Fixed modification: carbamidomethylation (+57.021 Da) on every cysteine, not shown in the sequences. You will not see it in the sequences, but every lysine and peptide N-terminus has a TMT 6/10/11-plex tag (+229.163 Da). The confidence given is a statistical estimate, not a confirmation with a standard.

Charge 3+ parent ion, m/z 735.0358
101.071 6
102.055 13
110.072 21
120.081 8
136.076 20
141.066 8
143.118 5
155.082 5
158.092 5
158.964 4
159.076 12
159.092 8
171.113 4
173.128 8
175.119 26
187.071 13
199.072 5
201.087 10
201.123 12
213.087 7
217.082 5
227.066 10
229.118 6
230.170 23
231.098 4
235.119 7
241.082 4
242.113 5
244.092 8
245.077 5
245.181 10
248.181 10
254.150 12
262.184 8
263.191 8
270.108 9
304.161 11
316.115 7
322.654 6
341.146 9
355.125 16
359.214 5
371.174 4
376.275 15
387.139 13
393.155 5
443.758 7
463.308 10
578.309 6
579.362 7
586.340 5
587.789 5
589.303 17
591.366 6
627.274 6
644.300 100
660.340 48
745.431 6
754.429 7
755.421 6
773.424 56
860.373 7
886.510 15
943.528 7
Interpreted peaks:
- 102.06: Imm-E
- 141.07: int GT-H2O
- 143.12: int LG-CO
- 155.08: int PG
- 158.09: y1-NH3
- 159.08: int GT
- 171.11: int LG
- 173.13: int VT-CO
- 175.12: y1
- 187.07: int GE
- 199.07: int TD-H2O
- 201.09: int EA
- 201.12: int VT
- 213.09: int DP
- 217.08: int TD
- 230.17: cleaved tag
- 231.10: int TE
- 244.09: int GGE
- 270.11: int DPG
- 304.16: y2
- 316.12: int GEE
- 322.65: y6^2
- 341.15: int PGGE
- 359.21: b1
- 589.30: b3
- 627.27: y6-NH3
- 644.30: y6
- 660.34: b4
- 745.43: a5
- 755.42: b5-H2O
- 773.42: b5
- 860.37: y8
- 886.51: b6
- 943.53: b7
Interpretation: ETEAILGTEAVTDPGGEER [firm, 99%]
Chemical formula: C89[13C]4H152N23[15N]O37
Theoretical neutral mass: 2202.0855 Da
Mass error: +0.0 ppm
Cleavages seen: 10 of 18
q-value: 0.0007
Protein: pre-rRNA 2'-O-ribose RNA methyltransferase FTSJ3 (Ftsj3, Q9DBE9)
Protein's organism: Mus musculus
Observed mass: 2202.086 Da
Residues the ladder does not order: T2-E3, T8-V11, T12-D13, P14-E17

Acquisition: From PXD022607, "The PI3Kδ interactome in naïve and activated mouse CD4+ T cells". Taxon: Mus musculus. Sample conditions: material: CD4+ T cell blasts; extract: streptavidin affinity purification; mixed: p110δ-AviTag vs control pull-down, unstimulated vs TCR-stimulated. The proteins underwent trypsin digestion. Instrument: Q Exactive Plus; fragmentation: HCD.